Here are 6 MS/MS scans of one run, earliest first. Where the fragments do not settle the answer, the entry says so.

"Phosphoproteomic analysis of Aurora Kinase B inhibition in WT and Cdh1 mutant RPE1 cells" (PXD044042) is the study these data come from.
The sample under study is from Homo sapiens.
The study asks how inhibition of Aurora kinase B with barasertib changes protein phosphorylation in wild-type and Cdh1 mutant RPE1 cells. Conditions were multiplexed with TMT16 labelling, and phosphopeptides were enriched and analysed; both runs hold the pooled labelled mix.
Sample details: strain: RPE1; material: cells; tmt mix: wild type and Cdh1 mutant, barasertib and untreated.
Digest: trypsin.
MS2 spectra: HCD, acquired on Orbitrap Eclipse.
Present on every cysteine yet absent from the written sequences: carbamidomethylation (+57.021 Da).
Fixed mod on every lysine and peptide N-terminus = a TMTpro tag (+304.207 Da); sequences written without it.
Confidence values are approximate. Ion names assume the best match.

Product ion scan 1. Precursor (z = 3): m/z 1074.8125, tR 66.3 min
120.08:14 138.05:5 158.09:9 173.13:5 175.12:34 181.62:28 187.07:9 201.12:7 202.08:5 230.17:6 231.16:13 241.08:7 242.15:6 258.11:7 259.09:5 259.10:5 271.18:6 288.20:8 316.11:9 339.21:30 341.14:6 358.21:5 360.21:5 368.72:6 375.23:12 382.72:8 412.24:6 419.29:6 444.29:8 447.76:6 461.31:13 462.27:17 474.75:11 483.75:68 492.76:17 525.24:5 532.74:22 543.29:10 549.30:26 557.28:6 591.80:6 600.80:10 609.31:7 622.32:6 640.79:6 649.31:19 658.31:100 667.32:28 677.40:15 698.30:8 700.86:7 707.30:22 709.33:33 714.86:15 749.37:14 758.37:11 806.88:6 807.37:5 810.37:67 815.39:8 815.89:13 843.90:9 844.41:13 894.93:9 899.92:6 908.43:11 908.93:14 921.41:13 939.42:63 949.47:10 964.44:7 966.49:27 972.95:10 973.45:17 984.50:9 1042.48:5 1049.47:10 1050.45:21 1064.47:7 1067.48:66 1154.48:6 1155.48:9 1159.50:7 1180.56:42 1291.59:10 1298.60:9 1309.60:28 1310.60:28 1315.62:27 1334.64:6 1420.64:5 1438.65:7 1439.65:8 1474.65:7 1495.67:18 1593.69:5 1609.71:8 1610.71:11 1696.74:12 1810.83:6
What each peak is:
m/z 175.12: y1+
m/z 288.20: y2+
m/z 375.23: y3+
m/z 462.27: y4+
m/z 549.30: y5+
m/z 709.33: y6+
m/z 810.37: y7+
m/z 939.42: y8+
m/z 1067.48: y9+
m/z 1180.56: y10+
m/z 1309.60: y11+
m/z 1438.65: y12+
m/z 1495.67: y13+
m/z 1609.71: y14+
m/z 1696.74: y15+
m/z 461.31: b1+
m/z 231.16: b1++
m/z 1064.47: b6+
m/z 532.74: b6++
m/z 707.30: b9++
m/z 807.37: b11++
m/z 158.09: y1-NH3+
m/z 271.18: y2-NH3+
m/z 358.21: y3-NH3+
m/z 921.41: y8-H2O+
m/z 1049.47: y9-H2O+
m/z 1050.45: y9-NH3+
m/z 525.24: y9-H2O++
m/z 1291.59: y11-H2O+
m/z 1420.64: y12-H2O+
m/z 677.40: b3-H3PO4+
m/z 339.21: b3-H3PO4++
m/z 844.41: b4-H2O+
m/z 382.72: b4-H3PO4++
m/z 966.49: b6-H3PO4+
m/z 483.75: b6-H3PO4++
m/z 557.28: b7-H3PO4++
m/z 600.80: b8-H3PO4++
m/z 640.79: b8-H2O++
m/z 1315.62: b9-H3PO4+
m/z 658.31: b9-H3PO4++
m/z 698.30: b9-H2O++
m/z 714.86: b10-H3PO4++
m/z 758.37: b11-H3PO4++
m/z 815.39: b12-H3PO4++
m/z 843.90: b13-H3PO4++
m/z 908.43: b14-H3PO4++
m/z 972.95: b15-H3PO4++
m/z 173.13: LS-CO internal
m/z 187.07: GE internal
m/z 201.12: LS internal
m/z 202.08: SN internal
m/z 241.08: EE-H2O internal
m/z 242.15: LQ internal
m/z 258.11: QE internal
m/z 259.09: EE internal
m/z 259.10: SNG internal
m/z 316.11: GEE internal
m/z 120.08: immonium F
m/z 815.89: b12-H3PO4++ iso1
m/z 908.93: b14-H3PO4++ iso1
m/z 973.45: b15-H3PO4++ iso1
m/z 1310.60: y11+ iso1
m/z 1439.65: y12+ iso1
m/z 1610.71: y14+ iso1
Candidate: RFS[Phospho]SSDFSDLSNGEELQETCSSSLR (confidence 95%)
Cleavages seen: 18 of 24; Measured neutral mass: 3221.416 Da

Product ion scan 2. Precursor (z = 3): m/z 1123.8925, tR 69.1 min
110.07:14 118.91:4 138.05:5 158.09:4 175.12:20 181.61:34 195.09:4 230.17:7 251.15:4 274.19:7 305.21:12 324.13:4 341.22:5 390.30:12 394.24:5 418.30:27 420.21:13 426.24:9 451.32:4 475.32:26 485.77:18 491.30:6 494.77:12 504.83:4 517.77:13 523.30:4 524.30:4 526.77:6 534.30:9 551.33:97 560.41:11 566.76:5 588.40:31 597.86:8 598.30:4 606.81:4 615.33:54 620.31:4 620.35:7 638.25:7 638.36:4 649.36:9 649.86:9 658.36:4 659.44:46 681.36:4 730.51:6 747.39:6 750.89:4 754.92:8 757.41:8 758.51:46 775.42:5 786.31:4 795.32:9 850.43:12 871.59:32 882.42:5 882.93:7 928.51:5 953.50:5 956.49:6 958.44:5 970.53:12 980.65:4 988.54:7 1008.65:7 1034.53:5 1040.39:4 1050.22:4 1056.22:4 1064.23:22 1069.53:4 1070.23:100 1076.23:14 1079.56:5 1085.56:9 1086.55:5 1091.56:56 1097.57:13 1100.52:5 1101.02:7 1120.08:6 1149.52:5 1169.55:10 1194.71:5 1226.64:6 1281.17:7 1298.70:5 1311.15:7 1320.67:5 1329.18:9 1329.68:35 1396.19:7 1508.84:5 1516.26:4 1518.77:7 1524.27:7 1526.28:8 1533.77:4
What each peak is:
m/z 175.12: y1+
m/z 274.19: y2+
m/z 615.33: y5+
m/z 566.76: y9++
m/z 418.30: b1+
m/z 475.32: b2+
m/z 588.40: b3+
m/z 659.44: b4+
m/z 758.51: b5+
m/z 871.59: b6+
m/z 1008.65: b7+
m/z 504.83: b7++
m/z 1194.71: b9+
m/z 597.86: b9++
m/z 1508.84: b12+
m/z 754.92: b12++
m/z 158.09: y1-NH3+
m/z 551.33: y5-CH4SO+
m/z 598.30: y5-NH3+
m/z 1034.53: y9-H3PO4+
m/z 517.77: y9-H3PO4++
m/z 681.36: y12-H3PO4++
m/z 882.42: y16-H3PO4++
m/z 1329.18: b23-H3PO4++
m/z 390.30: a1+
m/z 560.41: a3+
m/z 730.51: a5+
m/z 980.65: a7+
m/z 324.13: HGE internal
m/z 341.22: GIAV internal
m/z 110.07: immonium H
m/z 305.21: tag ion
m/z 882.93: y16-H3PO4++ iso1
Candidate: LGIAVIHGEAQDAESDLVDGRHS[Phospho]PPM[Oxidation]VR (confidence 99%)
Cleavages seen: 13 of 27; Measured neutral mass: 3368.656 Da

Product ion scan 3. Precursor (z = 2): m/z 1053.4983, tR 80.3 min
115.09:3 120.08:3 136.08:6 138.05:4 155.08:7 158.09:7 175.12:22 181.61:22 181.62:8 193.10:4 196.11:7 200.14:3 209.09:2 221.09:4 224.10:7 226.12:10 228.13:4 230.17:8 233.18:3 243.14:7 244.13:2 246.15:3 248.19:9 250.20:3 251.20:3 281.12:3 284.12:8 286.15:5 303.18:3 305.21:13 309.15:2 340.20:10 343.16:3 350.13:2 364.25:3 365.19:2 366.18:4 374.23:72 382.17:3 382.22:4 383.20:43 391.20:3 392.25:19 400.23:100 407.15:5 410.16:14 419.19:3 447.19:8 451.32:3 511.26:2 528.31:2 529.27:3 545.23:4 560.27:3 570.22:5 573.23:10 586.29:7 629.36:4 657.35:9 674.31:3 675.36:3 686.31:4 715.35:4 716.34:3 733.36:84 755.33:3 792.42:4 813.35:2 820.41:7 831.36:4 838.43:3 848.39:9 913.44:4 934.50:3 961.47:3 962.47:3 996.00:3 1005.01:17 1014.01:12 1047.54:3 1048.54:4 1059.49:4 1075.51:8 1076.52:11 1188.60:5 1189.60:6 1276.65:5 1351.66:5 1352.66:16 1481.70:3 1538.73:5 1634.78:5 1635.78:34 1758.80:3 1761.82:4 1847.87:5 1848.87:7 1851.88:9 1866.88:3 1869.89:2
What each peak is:
m/z 175.12: y1+
m/z 246.15: y2+
m/z 303.18: y3+
m/z 400.23: y4+
m/z 529.27: y5+
m/z 586.29: y6+
m/z 733.36: y7+
m/z 848.39: y8+
m/z 961.47: y9+
m/z 1075.51: y10+
m/z 1188.60: y11+
m/z 1351.66: y12+
m/z 1634.78: y15+
m/z 755.33: b4+
m/z 158.09: y1-NH3+
m/z 286.15: y3-NH3+
m/z 382.22: y4-H2O+
m/z 383.20: y4-NH3+
m/z 511.26: y5-H2O+
m/z 715.35: y7-H2O+
m/z 716.34: y7-NH3+
m/z 831.36: y8-NH3+
m/z 528.31: b3-H3PO4+
m/z 657.35: b4-H3PO4+
m/z 820.41: b5-H3PO4+
m/z 1047.54: b7-H3PO4+
m/z 155.08: PG internal
m/z 200.14: IN-CO internal
m/z 226.12: PGA internal
m/z 228.13: IN internal
m/z 284.12: PGE internal
m/z 343.16: NID internal
m/z 350.13: GEY internal
m/z 391.20: YIN internal
m/z 447.19: PGEY internal
m/z 560.27: PGEYI internal
m/z 674.31: PGEYIN internal
m/z 120.08: immonium F
m/z 136.08: immonium Y
m/z 305.21: tag ion
m/z 962.47: y9+ iso1
m/z 1189.60: y11+ iso1
Candidate: S[Phospho]PGEYINIDFGEPGAR (confidence 99%)
Cleavages seen: 13 of 15; Measured neutral mass: 2104.982 Da

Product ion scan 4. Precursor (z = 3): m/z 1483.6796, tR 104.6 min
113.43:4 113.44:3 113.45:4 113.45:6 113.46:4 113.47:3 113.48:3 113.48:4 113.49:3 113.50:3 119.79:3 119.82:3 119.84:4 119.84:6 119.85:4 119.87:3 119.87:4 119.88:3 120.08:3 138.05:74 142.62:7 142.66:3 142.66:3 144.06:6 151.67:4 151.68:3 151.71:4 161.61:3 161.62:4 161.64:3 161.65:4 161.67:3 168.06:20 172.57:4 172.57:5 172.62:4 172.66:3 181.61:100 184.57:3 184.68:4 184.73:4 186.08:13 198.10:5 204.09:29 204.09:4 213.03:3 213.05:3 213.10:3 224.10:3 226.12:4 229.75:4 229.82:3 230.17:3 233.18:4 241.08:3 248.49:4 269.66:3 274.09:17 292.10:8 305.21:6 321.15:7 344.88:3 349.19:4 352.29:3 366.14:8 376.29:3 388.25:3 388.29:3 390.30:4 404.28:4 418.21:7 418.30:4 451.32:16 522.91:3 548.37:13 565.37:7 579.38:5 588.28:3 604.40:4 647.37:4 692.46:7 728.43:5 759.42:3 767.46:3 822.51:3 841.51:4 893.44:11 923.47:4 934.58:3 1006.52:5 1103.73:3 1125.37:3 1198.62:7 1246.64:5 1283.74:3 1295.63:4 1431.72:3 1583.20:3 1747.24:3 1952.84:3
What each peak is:
m/z 451.32: y1+
m/z 579.38: y2+
m/z 692.46: y3+
m/z 934.58: y5+
m/z 404.28: b1+
m/z 647.37: b3+
m/z 893.44: b5+
m/z 1006.52: b6+
m/z 376.29: a1+
m/z 305.21: tag ion
Candidate: VENMDIS[Phospho]DEEEGGAPPPGS[Phospho]PQVLEEDEAELELQK (confidence 60%)
Measured neutral mass: 4448.017 Da

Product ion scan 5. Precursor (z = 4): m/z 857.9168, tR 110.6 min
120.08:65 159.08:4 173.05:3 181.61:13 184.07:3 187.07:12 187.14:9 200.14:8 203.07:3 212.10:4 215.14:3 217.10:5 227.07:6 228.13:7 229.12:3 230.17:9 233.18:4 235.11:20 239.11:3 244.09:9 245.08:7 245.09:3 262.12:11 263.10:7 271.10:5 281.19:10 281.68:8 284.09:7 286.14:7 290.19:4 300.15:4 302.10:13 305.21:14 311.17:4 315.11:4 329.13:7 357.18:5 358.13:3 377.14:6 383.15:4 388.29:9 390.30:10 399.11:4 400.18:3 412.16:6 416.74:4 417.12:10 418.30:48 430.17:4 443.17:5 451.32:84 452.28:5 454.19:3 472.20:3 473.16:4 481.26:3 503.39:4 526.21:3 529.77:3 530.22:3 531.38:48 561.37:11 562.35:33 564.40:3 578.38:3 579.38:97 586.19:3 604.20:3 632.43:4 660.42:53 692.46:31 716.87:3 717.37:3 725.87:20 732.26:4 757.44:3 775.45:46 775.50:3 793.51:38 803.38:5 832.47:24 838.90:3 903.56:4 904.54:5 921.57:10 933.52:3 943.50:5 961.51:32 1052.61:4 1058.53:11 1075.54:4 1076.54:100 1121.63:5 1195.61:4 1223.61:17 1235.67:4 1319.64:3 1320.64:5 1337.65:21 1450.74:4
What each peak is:
m/z 451.32: y1+
m/z 579.38: y2+
m/z 290.19: y2++
m/z 692.46: y3+
m/z 793.51: y4+
m/z 921.57: y5+
m/z 1052.61: y6+
m/z 418.30: b1+
m/z 531.38: b2+
m/z 660.42: b3+
m/z 775.45: b4+
m/z 832.47: b5+
m/z 961.51: b6+
m/z 1076.54: b7+
m/z 1223.61: b8+
m/z 1337.65: b9+
m/z 1450.74: b10+
m/z 561.37: y2-H2O+
m/z 562.35: y2-NH3+
m/z 281.68: y2-NH3++
m/z 775.50: y4-H2O+
m/z 903.56: y5-H2O+
m/z 904.54: y5-NH3+
m/z 452.28: y5-H2O++
m/z 1121.63: y7-H3PO4+
m/z 1235.67: y8-H3PO4+
m/z 757.44: b4-H2O+
m/z 943.50: b6-H2O+
m/z 1058.53: b7-H2O+
m/z 1319.64: b9-H2O+
m/z 1320.64: b9-NH3+
m/z 390.30: a1+
m/z 503.39: a2+
m/z 632.43: a3+
m/z 933.52: a6+
m/z 1195.61: a8+
m/z 159.08: GE-CO internal
m/z 173.05: DG internal
m/z 187.07: GE internal
m/z 187.14: TI-CO internal
m/z 200.14: NL-CO internal
m/z 203.07: DS internal
m/z 215.14: TI internal
m/z 227.07: ED-H2O internal
m/z 228.13: NL internal
m/z 229.12: LD internal
m/z 235.11: DF-CO internal
m/z 244.09: GDA internal
m/z 245.08: ED internal
m/z 262.12: FN internal
m/z 263.10: DF internal
m/z 284.09: EDG-H2O internal
m/z 286.14: LGD internal
m/z 300.15: DAL internal
m/z 302.10: EDG internal
m/z 357.18: LGDA internal
m/z 377.14: DFN internal
m/z 400.18: NLGD internal
m/z 417.12: DGED internal
m/z 120.08: immonium F
m/z 305.21: tag ion
Candidate: LLEDGEDFNLGDALDSSNS[Phospho]MQTIQK (confidence 85%); or LLEDGEDFNLGDALDSS[Phospho]NSMQTIQK (confidence 5%); or LLEDGEDFNLGDALDS[Phospho]SNSMQTIQK (confidence 5%)
The site of the modification is ambiguous.
Cleavages seen: 16 of 24; Measured neutral mass: 3427.638 Da

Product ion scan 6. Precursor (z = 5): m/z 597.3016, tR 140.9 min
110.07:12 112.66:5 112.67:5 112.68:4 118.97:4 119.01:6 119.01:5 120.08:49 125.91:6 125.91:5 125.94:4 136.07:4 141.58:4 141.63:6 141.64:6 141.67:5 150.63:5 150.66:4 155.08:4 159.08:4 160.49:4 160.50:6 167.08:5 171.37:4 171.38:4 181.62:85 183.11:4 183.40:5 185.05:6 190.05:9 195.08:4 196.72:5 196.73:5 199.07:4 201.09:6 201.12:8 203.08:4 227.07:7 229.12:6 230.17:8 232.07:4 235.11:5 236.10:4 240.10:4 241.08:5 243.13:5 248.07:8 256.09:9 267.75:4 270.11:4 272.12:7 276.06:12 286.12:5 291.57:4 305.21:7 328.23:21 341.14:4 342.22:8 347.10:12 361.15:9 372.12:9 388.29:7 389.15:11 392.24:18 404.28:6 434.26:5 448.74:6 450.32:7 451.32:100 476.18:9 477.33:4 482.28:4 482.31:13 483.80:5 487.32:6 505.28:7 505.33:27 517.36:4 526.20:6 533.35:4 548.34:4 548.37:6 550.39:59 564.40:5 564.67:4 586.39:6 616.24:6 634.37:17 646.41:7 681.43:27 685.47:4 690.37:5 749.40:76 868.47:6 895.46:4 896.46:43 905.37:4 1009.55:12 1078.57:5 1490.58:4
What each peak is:
m/z 451.32: y1+
m/z 550.39: y2+
m/z 681.43: y3+
m/z 392.24: b1+
m/z 505.33: b2+
m/z 634.37: b3+
m/z 749.40: b4+
m/z 896.46: b5+
m/z 1009.55: b6+
m/z 487.32: b2-H2O+
m/z 1078.57: b7-H2O+
m/z 477.33: a2+
m/z 868.47: a5+
m/z 159.08: SA internal
m/z 183.11: IS-H2O internal
m/z 201.09: AE internal
m/z 201.12: IS internal
m/z 229.12: LD internal
m/z 232.07: AC internal
m/z 243.13: IE internal
m/z 248.07: SC internal
m/z 272.12: AAE internal
m/z 276.06: CD internal
m/z 347.10: ACD internal
m/z 361.15: ISC internal
m/z 389.15: CLD internal
m/z 476.18: SCLD internal
m/z 120.08: immonium F
m/z 305.21: tag ion
Candidate: SIEDFISCLDSAAEACDIMVK (confidence 90%)
Cleavages seen: 9 of 20; Measured neutral mass: 2981.472 Da